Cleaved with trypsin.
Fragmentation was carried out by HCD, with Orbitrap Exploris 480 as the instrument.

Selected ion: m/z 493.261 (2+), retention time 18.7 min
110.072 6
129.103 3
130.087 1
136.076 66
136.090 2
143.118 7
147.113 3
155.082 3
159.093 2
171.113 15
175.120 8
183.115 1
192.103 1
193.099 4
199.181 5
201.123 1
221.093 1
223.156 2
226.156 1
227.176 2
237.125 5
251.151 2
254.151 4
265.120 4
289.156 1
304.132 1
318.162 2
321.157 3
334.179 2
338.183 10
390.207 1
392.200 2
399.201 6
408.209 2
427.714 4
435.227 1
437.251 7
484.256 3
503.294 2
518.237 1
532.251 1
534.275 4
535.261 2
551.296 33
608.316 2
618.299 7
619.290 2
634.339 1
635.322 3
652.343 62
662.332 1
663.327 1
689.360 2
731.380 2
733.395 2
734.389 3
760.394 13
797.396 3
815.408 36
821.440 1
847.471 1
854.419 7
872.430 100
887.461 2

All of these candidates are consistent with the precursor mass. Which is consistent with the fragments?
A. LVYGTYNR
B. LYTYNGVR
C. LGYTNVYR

Option: C; peptide: LGYTNVYR.

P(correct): 0.99
Fragment matches:
- y7, 872.430
- Y immonium, 136.076
- y5, 652.343
- y6, 815.408
- y4, 551.296
- b2, 171.113
- y2, 338.183
- y1, 175.120
- y3, 437.251
- a2, 143.118
- y7-18, 854.419
- y6-18^2+, 399.201
- YT-28 internal, 237.125
- GY-28 internal, 193.099
- y7-18^2+, 427.714
- YT internal, 265.120
- prec-18^2+, 484.256
- y2-17, 321.157
- y5-17, 635.322
- y6-18, 797.396
- y6^2+, 408.209
- y5-17^2+, 318.162
- b3, 334.179
- GY internal, 221.093
- b4, 435.227
- y5-18, 634.339